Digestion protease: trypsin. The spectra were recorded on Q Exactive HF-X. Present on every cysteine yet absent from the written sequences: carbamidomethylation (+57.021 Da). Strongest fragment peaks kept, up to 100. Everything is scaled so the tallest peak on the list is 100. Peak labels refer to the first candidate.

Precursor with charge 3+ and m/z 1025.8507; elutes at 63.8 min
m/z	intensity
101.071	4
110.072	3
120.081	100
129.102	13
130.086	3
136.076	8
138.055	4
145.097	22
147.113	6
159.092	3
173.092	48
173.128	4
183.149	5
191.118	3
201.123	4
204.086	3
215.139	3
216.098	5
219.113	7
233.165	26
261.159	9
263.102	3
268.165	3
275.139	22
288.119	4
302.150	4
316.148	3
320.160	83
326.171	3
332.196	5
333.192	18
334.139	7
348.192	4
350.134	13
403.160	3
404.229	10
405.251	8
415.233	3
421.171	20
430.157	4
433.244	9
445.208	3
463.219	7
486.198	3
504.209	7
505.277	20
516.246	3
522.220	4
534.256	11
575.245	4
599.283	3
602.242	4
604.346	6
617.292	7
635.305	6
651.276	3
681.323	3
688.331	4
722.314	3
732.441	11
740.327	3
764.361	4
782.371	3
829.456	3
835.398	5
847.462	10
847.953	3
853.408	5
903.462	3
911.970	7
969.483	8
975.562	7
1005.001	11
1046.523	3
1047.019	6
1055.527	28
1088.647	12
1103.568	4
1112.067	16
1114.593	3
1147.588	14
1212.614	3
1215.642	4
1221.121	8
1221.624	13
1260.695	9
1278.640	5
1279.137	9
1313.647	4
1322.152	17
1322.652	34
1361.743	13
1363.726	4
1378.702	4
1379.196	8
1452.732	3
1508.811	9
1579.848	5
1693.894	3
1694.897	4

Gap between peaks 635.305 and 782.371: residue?
Between the peaks lies a gap of 147.066, matching phenylalanine (F), for which the residue mass is 147.068.

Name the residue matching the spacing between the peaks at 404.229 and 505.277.
With a residue mass of 101.048, threonine (T) matches the gap of 101.048.

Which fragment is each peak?
F immonium at 120.081 | y1-H2O at 129.102 | y1-NH3 at 130.086 | a2 at 145.097 | y1 at 147.113 | W immonium at 159.092 | b2 at 173.092 | internal IS-CO at 173.128 | internal AF-CO at 191.118 | internal IS at 201.123 | internal IT at 215.139 | internal AF at 219.113 | internal FI-CO at 233.165 | internal FI at 261.159 | internal DF at 263.102 | internal TAD at 288.119 | b3-H2O at 302.150 | internal ISD at 316.148 | b3 at 320.160 | internal AFI at 332.196 | y2 at 333.192 | internal DFA at 334.139 | internal FIS at 348.192 | internal SDF at 350.134 | y3 at 404.229 | a4 at 405.251 | b4-H2O at 415.233 | internal SDFA at 421.171 | internal ADEN at 430.157 | b4 at 433.244 | internal FISD at 463.219 | y4 at 505.277 | y5 at 604.346 | b6-H2O at 617.292 | b6 at 635.305 | y6 at 732.441 | b7-H2O at 764.361 | b7 at 782.371 | y7-H2O at 829.456 | b8-H2O at 835.398 | y7 at 847.462 | b8 at 853.408 | y16-NH3²⁺ at 903.462 | y16²⁺ at 911.970 | y17²⁺ at 969.483 | y8 at 975.562 | y18²⁺ at 1005.001 | y19-H2O²⁺ at 1046.523 | y19-NH3²⁺ at 1047.019 | y19²⁺ at 1055.527 | y9 at 1088.647 | y20²⁺ at 1112.067 | y21²⁺ at 1147.588 | y22-NH3²⁺ at 1212.614 | y22²⁺ at 1221.121 | y22²⁺ isotope at 1221.624 | y11 at 1260.695 | y23²⁺ at 1278.640 | y23²⁺ isotope at 1279.137 | y24-NH3²⁺ at 1313.647 | y24²⁺ at 1322.152 | y24²⁺ isotope at 1322.652 | y12 at 1361.743 | y25²⁺ at 1378.702 | y25²⁺ isotope at 1379.196 | y13 at 1508.811 | y14 at 1579.848 | y15 at 1693.894 | y15 isotope at 1694.897

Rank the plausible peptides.
TAFISDFAITADENAFTGDIKDKVTAWK - almost certain

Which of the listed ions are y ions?
y1, y2, y3, y4, y5, y6, y7, y8, y9, y11, y12, y13, y14, y15, y16, y17, y18, y19, y20, y21, y22, y23, y24 and y25.

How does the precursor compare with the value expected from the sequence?
Referenced to the computed m/z of 1025.8485, the error is +2.1 ppm.

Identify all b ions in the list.
b2, b3, b4, b6, b7 and b8.